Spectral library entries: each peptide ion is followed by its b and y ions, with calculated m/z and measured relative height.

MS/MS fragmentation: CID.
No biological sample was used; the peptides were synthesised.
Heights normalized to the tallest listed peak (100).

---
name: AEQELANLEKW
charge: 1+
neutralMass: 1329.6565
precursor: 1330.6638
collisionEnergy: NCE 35
moz: [458.188, 462.235, 571.272, 575.319, 642.309, 689.362, 756.352, 760.399, 869.436, 873.483, 998.479, 1002.525, 1126.574, 1130.584, 1259.627]
rel: [6, 3, 20, 8, 29, 46, 25, 36, 100, 41, 57, 11, 25, 28, 3]
ann: ["b4", "y3", "b5", "y4", "b6", "y5", "b7", "y6", "b8", "y7", "b9", "y8", "b10", "y9", "y10"]

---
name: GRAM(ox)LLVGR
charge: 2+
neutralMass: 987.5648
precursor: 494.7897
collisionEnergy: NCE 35
moz: [175.119, 214.130, 216.605, 232.140, 279.192, 285.167, 329.689, 331.209, 352.710, 379.223, 388.228, 407.734, 444.293, 466.279, 545.286, 557.377, 658.370, 704.412, 757.439, 775.449, 814.460]
rel: [10, 15, 1, 21, 2, 3, 10, 18, 10, 8, 2, 7, 100, 6, 8, 20, 23, 13, 28, 28, 22]
ann: ["y1", "b2", "b4^2", "y2", "y5^2", "b3", "b6^2", "y3", "y6^2", "b7^2", "y7^2", "b8^2", "y4", "y8^2", "b5", "y5", "b6", "y6", "b7", "y7", "b8"]

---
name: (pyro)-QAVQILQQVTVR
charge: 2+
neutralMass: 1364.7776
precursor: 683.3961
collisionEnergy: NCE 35
moz: [274.187, 282.145, 365.714, 375.235, 410.203, 422.256, 474.303, 478.798, 523.287, 542.827, 592.362, 602.362, 627.880, 636.372, 730.421, 764.430, 843.505, 892.489, 956.589, 991.557, 1092.605, 1191.673]
rel: [28, 6, 4, 96, 34, 3, 43, 7, 99, 44, 13, 68, 17, 83, 86, 19, 94, 33, 25, 100, 40, 28]
ann: ["y2", "b3", "y6^2", "y3", "b4", "y7^2", "y4", "y8^2", "b5", "y9^2", "y10^2", "y5", "y11^2", "b6", "y6", "b7", "y7", "b8", "y8", "b9", "b10", "b11"]

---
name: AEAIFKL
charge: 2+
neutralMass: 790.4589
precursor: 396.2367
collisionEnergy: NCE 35
moz: [132.102, 201.087, 260.197, 260.678, 272.124, 296.197, 330.689, 360.718, 385.208, 407.265, 520.349, 532.277, 591.386, 660.372, 720.429]
rel: [16, 50, 5, 3, 16, 2, 25, 3, 17, 22, 21, 11, 100, 42, 2]
ann: ["y1", "b2", "y2", "y4^2", "b3", "y5^2", "b6^2", "y6^2", "b4", "y3", "y4", "b5", "y5", "b6", "y6"]

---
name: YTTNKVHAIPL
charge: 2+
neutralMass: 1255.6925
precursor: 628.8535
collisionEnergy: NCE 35
moz: [229.155, 265.118, 342.239, 354.190, 422.719, 458.238, 496.798, 514.780, 547.322, 550.335, 563.306, 608.304, 649.403, 707.372, 844.431, 915.468, 992.589, 1028.552]
rel: [37, 1, 5, 1, 1, 6, 7, 18, 1, 4, 9, 2, 1, 3, 4, 5, 4, 100]
ann: ["y2", "b2", "y3", "b6^2", "b7^2", "b8^2", "y9^2", "b9^2", "y10^2", "y5", "b10^2", "b5", "y6", "b6", "b7", "b8", "y9", "b9"]

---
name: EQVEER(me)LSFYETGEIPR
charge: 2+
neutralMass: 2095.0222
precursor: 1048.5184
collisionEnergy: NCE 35
moz: [385.256, 571.320, 672.367, 741.391, 785.379, 791.873, 801.410, 805.912, 856.394, 870.434, 898.463, 919.968, 964.473, 983.997, 985.495, 1111.542, 1132.563, 1198.574, 1295.627, 1311.658, 1424.669, 1525.717, 1582.738, 1711.781, 1824.865, 1921.918]
rel: [17, 5, 38, 27, 5, 1, 9, 100, 1, 4, 3, 3, 17, 51, 10, 15, 5, 38, 7, 32, 25, 2, 4, 23, 10, 2]
ann: ["y3", "y5", "y6", "y12^2", "b6", "b13^2", "y7", "y13^2", "b14^2", "y14^2", "b7", "y15^2", "y8", "y16^2", "b8", "y9", "b9", "y10", "b10", "y11", "b11", "b12", "b13", "b14", "b15", "b16"]